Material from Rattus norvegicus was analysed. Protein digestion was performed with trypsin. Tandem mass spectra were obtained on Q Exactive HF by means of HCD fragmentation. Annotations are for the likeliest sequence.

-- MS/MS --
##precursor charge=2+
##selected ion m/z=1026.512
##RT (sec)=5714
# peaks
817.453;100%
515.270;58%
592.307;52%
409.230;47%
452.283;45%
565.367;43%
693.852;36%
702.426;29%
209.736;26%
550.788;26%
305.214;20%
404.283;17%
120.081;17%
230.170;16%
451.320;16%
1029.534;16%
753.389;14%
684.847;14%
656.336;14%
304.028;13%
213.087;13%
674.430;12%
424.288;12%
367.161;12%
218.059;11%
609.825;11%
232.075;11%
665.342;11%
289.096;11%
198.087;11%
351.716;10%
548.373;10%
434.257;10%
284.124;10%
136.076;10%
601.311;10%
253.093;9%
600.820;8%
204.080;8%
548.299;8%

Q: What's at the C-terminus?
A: L/I = leucine or isoleucine.

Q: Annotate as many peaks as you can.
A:
ion	m/z
F immonium	120.081
internal C(cam)A-CO	204.080
internal DP	213.087
internal GC(cam)	218.059
internal C(cam)A	232.075
internal HD	253.093
internal PDA	284.124
internal GC(cam)A	289.096
whole tag	305.214
a1	424.288
b1	452.283
b2	565.367
b8-H2O++	592.307
b8++	601.311
b9-H2O++	656.336
b9++	665.342
a3	674.430
b10-H2O++	684.847
b10++	693.852
b3	702.426
b4	817.453
b6	1029.534

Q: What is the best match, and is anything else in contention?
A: (tmtpro)-FLHDPDATQGFVGC(cam)AL - secure, 99%

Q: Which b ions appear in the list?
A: b1, b2, b3, b4, b6, b8, b9 and b10.

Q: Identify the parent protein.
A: Methanethiol oxidase (Selenbp1, Q8VIF7), residues 255 to 270.

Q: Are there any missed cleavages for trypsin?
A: None.

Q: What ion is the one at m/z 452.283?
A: The signal at m/z 452.283 is annotated b1: the first residue (F), charge 1+.